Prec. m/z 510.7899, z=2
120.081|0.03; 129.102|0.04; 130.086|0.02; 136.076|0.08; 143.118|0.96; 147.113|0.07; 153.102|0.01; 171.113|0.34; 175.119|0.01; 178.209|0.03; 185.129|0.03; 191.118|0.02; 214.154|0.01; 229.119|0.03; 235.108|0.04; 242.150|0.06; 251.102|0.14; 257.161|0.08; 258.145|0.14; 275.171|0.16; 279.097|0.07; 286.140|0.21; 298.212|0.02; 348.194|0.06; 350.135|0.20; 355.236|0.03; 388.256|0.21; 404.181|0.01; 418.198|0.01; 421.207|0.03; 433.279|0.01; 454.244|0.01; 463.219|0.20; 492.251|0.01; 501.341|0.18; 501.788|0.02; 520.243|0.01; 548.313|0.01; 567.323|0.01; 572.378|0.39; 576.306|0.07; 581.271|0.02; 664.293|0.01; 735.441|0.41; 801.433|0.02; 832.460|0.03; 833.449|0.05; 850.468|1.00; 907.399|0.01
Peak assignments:
y1: 147.11
y2: 275.17
y3: 388.26
y4: 501.34
y5: 572.38
y6: 735.44
y7: 850.47
b2: 171.11
b3: 286.14
b5: 520.24
y1-18: 129.10
y1-17: 130.09
y2-18: 257.16
y7-18: 832.46
y7-17: 833.45
b2-18: 153.10
a2: 143.12
a3: 258.15
precursor-18^2: 501.79
int. AL: 185.13
int. LQ-28: 214.15
int. LD: 229.12
int. YA: 235.11
int. LQ: 242.15
int. DY-28: 251.10
int. DY: 279.10
int. ALL: 298.21
int. YAL: 348.19
int. DYA: 350.14
int. LLQ: 355.24
int. LDYA: 463.22
immonium Y: 136.08
Top candidate: GLDYALLQK - secure, 99%
Chemical formula: C47H77N11O14
Intensity explained: 94%
Cleavages seen: 7 of 8
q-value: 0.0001
Precursor neutral mass: 1019.565 Da

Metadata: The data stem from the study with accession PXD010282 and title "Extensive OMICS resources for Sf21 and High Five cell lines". The study's record names Spodoptera frugiperda and Trichoplusia ni. Conditions of this sample: strain: High Five; material: cells; extract: tryptic peptides, high pH reversed-phase prefractionated; method: MaxQuant Andromeda peak list, HCD FTMS. Enzyme used for proteolysis: trypsin. The software merged each recognised isotope cluster into one peak at charge 1.